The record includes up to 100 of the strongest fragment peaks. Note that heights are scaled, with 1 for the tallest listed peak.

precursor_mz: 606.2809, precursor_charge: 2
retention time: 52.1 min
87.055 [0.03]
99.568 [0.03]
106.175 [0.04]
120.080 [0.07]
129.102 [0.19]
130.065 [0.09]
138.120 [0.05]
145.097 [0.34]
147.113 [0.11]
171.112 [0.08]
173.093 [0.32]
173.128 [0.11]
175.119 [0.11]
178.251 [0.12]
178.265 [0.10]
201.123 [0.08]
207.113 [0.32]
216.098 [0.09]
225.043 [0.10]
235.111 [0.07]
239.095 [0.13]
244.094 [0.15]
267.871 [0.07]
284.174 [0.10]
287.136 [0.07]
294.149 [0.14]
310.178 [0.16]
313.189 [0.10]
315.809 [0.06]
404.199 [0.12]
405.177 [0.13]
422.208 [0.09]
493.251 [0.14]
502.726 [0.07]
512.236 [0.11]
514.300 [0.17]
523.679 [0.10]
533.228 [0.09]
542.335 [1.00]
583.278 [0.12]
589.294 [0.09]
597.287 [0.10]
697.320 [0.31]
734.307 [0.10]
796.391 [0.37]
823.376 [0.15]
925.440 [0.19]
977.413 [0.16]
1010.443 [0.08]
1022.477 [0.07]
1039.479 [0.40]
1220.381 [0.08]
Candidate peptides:
* TANEVNASDYK - near certain, 99%
Mods: none; Formula: C50H78N14O21; Calculated monoisotopic mass: 1210.5466 Da; Error: +0.5 ppm; Bond coverage: 8 of 10; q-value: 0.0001; Observed mass: 1210.547 Da
Matched peaks: y1 = 147.11, y2 = 310.18, y4 = 512.24, y5 = 583.28, y6 = 697.32, y7 = 796.39, y8 = 925.44, y9 = 1039.48, b2 = 173.09, b3 = 287.14, y1-H2O = 129.10, a2 = 145.10, p-H2O^2+ = 597.29, immonium N = 87.06

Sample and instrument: Sample conditions: organism: Saccharomyces cerevisiae. Digested with trypsin. Fragmentation type: HCD.